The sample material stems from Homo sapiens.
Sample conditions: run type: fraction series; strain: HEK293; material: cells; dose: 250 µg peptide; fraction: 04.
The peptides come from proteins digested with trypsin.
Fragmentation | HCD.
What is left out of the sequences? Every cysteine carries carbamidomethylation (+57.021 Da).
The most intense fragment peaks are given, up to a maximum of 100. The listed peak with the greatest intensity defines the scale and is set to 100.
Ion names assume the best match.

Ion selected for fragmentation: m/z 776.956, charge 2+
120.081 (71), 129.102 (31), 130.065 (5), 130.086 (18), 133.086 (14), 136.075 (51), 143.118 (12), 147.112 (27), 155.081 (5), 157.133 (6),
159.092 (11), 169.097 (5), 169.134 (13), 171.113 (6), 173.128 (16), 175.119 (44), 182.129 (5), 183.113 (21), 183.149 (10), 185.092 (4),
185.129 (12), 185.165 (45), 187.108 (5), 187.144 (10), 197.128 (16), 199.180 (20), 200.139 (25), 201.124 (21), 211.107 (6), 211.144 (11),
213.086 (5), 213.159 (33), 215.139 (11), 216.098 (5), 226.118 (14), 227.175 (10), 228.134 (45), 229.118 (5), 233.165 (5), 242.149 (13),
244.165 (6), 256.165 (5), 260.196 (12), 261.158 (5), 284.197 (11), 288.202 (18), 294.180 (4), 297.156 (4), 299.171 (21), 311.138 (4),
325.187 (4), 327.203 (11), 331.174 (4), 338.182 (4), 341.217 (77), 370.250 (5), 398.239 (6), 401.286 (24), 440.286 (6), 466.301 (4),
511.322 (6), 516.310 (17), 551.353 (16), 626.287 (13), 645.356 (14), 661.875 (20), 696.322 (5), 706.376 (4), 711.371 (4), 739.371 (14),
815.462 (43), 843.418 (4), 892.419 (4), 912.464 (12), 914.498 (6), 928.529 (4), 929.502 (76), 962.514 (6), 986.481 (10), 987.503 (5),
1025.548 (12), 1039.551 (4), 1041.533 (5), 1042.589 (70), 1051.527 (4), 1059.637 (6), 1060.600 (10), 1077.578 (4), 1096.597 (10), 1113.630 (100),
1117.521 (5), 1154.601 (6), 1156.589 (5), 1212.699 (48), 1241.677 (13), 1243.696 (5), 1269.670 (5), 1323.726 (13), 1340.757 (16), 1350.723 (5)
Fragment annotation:
175.119	y1 +R
288.202	y2 +L
401.286	y3 +I
516.310	y4 +N[Deamidated]
645.356	y5 +E
815.462	y7 +GL
929.502	y8 +N
1042.589	y9 +L
1113.630	y10 +A
1212.699	y11 +V
1340.757	y12 +Q
213.159	b2 +IV
341.217	b3 +Q
440.286	b4 +V
511.322	b5 +A
1096.597	y10-NH3
1323.726	y12-NH3
661.875	y12-H2O^2
185.165	a2
143.118	internal-VA-CO
157.133	internal-AL-CO
171.113	internal-VA
185.129	internal-AL
199.180	internal-IL-CO
200.139	internal-VQ-CO
201.124	internal-N[Deamidated]I-CO
227.175	internal-IL
228.134	internal-VQ
229.118	internal-N[Deamidated]I
284.197	internal-VAL
299.171	internal-QVA
327.203	internal-VQV
398.239	internal-VQVA
Best hit: IVQVALNGLEN[Deamidated]ILR
Match confidence: near certain, 99%
Modified residues: deamidation on N11
Theoretical neutral mass: 1551.8984 Da
Bonds covered: 11 of 13
Residues the ladder does not order: I1-V2, G8-L9
Probable second peptide in the scan: THTSQAILQPVLAAEDFTIFK, charge 3, m/z 777.41; its peaks: y1 147.112, y2 294.180, b6 626.287, b7 739.371, y10 1154.601, y12 1350.723